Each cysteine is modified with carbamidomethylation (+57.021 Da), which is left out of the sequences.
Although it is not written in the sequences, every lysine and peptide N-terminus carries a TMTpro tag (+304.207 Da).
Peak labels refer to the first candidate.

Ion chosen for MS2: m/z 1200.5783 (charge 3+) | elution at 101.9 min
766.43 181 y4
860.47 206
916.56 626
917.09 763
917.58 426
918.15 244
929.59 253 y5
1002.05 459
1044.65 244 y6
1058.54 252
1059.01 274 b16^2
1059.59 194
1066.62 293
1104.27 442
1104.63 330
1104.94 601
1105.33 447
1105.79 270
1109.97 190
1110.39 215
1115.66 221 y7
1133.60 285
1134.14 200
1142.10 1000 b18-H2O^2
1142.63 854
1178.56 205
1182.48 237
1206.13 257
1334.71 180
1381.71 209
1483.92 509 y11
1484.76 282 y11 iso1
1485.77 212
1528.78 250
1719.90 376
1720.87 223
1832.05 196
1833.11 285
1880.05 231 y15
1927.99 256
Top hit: SHCLAEVEN(+0.98)DEMPADLPSLAADYVESK
Estimated confidence: tentative
Could also be: SHCLAEVENDEMPADLPSLAADYVESK via the M+1 peak, speculative
The extra dalton could be deamidation or an isotope peak.

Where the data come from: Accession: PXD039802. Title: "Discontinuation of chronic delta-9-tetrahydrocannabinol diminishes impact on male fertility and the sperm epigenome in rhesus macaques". Organism: Macaca mulatta. Sample details: run type: fraction series; material: seminal fluid; mixed conditions: pre-THC, moderate THC, heavy THC and post-discontinuation samples plus pooled reference. For digestion, trypsin was used. Mass spectrometer: Orbitrap Fusion. The fragment scans are low resolution (about ±0.5 m/z).